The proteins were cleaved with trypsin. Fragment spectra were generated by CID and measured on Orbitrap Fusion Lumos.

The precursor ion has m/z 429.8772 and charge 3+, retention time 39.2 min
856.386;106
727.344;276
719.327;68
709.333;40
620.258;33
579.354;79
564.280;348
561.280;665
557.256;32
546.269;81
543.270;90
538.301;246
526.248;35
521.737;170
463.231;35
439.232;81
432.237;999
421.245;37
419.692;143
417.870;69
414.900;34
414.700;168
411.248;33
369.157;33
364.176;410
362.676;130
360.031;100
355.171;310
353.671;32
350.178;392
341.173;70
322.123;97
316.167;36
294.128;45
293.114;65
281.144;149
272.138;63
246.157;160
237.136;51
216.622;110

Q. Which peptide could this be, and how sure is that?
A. VHPETYEWAR
Probability correct: 0.99

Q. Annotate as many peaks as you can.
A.
216.622: y3++
237.136: b2
246.157: y2
272.138: y4-H2O++
281.144: y4++
293.114: YE internal
353.671: y5-H2O++
355.171: b6-H2O++
362.676: y5++
364.176: b6++
419.692: b7-H2O++
432.237: y3
463.231: b4
521.737: b8++
526.248: y8++
543.270: y4-H2O
546.269: b5-H2O
557.256: b9++
561.280: y4
564.280: b5
620.258: PETYE internal
709.333: b6-H2O
727.344: b6
856.386: b7

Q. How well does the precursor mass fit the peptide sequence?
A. m/z calculated: 429.8754. Resulting error: +4.2 ppm.

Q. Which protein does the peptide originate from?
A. Transcription elongation factor SPT6 (Supt6h, Q62383), residues 1058 to 1067.